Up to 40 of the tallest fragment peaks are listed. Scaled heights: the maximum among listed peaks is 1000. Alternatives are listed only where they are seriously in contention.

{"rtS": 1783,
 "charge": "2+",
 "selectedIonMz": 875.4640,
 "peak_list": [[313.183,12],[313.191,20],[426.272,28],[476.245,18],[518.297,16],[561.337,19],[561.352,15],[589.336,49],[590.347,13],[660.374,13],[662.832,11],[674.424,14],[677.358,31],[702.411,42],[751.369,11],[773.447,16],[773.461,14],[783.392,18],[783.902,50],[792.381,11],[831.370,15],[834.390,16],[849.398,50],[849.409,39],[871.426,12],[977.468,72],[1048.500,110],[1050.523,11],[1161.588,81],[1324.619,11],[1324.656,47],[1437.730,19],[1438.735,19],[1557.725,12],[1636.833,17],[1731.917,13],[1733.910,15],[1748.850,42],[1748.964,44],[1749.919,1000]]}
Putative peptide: LAQIYIAQGDSSEARK (confidence 0.99)
Modified residues: none | Cleavages seen: 10 of 15 | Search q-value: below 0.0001 | Species: Chryseobacterium nematophagum | Precursor neutral mass: 1748.913 Da | Order taken from the database: S11-K16
Annotated peaks:
y6+ 677.358
y7+ 792.381
y8+ 849.409
y9+ 977.468
y10+ 1048.500
y11+ 1161.588
y12+ 1324.656
y12++ 662.832
y13+ 1437.730
y14++ 783.392
y15+ 1636.833
b3+ 313.191
b4+ 426.272
b5+ 589.336
b6+ 702.411
b7+ 773.461
a5+ 561.337
a6+ 674.424
parent+ 1749.919
internal-QIYI 518.297
y13+ isotope 1438.735

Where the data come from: The biological source of the sample is Chryseobacterium nematophagum. Sample details: material: culture supernatant (secreted proteins); time: overnight culture; extract: TCA precipitation. Peptides were generated by digestion with trypsin. Spectra were acquired on timsTOF HT.